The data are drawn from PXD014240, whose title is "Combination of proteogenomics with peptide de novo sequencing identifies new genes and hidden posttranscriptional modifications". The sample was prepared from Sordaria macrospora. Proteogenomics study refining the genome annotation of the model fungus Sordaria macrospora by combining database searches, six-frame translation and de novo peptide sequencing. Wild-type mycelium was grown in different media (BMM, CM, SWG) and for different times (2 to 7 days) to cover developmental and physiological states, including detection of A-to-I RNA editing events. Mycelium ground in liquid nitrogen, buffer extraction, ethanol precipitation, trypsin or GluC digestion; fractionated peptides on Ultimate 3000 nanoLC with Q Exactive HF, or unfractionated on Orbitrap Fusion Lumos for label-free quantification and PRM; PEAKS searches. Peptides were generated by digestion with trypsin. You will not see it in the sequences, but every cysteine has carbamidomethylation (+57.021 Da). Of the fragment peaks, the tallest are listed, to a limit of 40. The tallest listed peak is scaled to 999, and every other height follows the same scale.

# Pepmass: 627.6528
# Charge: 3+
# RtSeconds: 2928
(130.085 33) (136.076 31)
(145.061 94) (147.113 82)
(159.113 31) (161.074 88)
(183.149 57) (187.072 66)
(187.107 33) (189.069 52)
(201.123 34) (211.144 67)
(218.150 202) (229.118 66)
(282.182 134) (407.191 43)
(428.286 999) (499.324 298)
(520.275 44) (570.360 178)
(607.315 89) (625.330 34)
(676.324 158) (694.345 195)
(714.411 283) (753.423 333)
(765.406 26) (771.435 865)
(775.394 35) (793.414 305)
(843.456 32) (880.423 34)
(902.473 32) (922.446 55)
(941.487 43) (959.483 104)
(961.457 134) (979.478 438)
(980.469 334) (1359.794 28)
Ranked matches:
1. KYDLSSVEGMGSGAAPLAK, probability 0.99
Mods: none | Elemental formula: C81H133N21O28S | Calculated monoisotopic mass: 1879.9350 Da | Explained intensity: 92% | Cleavages seen: 14 of 18 | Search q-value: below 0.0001 | From protein: 4-coumarate-CoA ligase (SMACR_06545, A0A8S8ZSF7) | Species: Sordaria macrospora | Neutral mass: 1879.937 Da
Annotated peaks: [(428.286, "y4"), (771.435, "y9"), (979.478, "b9"), (753.423, "y9-H2O"), (793.414, "b7"), (499.324, "y5"), (714.411, "y8"), (218.150, "y2"), (694.345, "b6"), (570.360, "y6"), (676.324, "b6-H2O"), (282.182, "int(APL)"), (961.457, "b9-H2O"), (959.483, "y11"), (145.061, "int(GS)"), (607.315, "b5"), (161.074, "int(GM-CO)"), (147.113, "y1"), (211.144, "int(PL)"), (229.118, "int(DL)"), (187.072, "int(EG)"), (183.149, "int(PL-CO)"), (922.446, "b8"), (189.069, "int(GM)"), (520.275, "b4"), (407.191, "b3"), (941.487, "y11-H2O"), (775.394, "b7-H2O"), (201.123, "y2-NH3"), (187.107, "int(SV)"), (130.085, "y1-NH3"), (902.473, "y10"), (136.076, "Imm-Y"), (159.113, "int(SV-CO)")]